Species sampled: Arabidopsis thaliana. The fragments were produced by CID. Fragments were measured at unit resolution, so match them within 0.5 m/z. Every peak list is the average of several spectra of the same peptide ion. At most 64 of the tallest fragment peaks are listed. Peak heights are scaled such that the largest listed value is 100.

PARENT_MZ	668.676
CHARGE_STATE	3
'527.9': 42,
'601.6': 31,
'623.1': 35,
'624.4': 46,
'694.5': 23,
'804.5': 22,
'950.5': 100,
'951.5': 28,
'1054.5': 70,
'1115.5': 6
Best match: [+304.2054]-LLYEC[+57.0215]APMSFIVEQ, uncertain
Interpreted peaks: [(527.9, "b6++"), (694.5, "b3+"), (950.5, "y8+"), (951.5, "y8+ isotope"), (1054.5, "b6+")]